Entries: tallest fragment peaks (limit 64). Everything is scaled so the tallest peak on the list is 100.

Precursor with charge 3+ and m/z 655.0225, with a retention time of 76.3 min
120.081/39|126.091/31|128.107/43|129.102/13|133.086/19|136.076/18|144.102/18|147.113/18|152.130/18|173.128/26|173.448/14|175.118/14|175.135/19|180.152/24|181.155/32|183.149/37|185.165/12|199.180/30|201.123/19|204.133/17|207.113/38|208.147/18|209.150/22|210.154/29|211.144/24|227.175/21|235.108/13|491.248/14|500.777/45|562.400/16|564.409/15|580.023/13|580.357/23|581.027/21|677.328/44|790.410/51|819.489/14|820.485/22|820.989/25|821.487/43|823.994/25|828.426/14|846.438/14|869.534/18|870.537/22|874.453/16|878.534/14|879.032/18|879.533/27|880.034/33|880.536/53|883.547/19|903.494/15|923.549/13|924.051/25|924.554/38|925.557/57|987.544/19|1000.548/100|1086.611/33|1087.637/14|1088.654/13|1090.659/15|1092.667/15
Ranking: unidentified

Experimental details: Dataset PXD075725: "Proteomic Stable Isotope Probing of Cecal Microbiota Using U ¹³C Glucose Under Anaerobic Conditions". Proteomic stable isotope probing was used to identify active members of mouse cecal microbiota that assimilate carbon from glucose. Cecal microbiota were incubated anaerobically in deoxygenated M9 medium with 100% U-13C glucose, and proteins were analysed by metaproteomics to measure 13C incorporation. Sample details: organism: mouse cecal microbiota; treatment: 100% U-13C glucose labelling; medium: deoxygenated M9 medium with 0.3 g/L sodium thioglycolate; setting: anaerobic incubation. The protease here was trypsin. The mass spectrometer used was Orbitrap Fusion Lumos, with HCD as the fragmentation method.